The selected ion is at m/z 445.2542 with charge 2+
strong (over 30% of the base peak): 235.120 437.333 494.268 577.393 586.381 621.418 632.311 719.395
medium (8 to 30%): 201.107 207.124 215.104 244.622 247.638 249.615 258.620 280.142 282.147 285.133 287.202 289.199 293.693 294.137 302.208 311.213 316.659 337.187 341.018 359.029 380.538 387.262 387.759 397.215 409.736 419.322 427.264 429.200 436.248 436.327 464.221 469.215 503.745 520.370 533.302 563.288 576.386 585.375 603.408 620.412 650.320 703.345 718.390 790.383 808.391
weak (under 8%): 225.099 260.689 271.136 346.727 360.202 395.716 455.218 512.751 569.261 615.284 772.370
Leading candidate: AVTT(ph)PGK(+4)K(+4) [high]
Theoretical neutral mass: 888.4921 Da
Precursor mass error: +1.9 ppm
Organism: Homo sapiens
Stretches of unproven order: T3-T4, P5-K8
Peak labels:
260.689 → y5-H3PO4 2+
287.202 → int PGK(+4)
311.213 → y6-H3PO4 2+
360.202 → y6 2+
409.736 → y7 2+
419.322 → y4-H2O
436.248 → prec-H2O 2+
437.333 → y4
520.370 → y5-H3PO4
621.418 → y6-H3PO4
719.395 → y6

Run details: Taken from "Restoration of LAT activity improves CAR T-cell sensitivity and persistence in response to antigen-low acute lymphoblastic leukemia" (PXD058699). Sample species: Homo sapiens. Protein cleavage by trypsin. Setup: Q Exactive HF-X, HCD.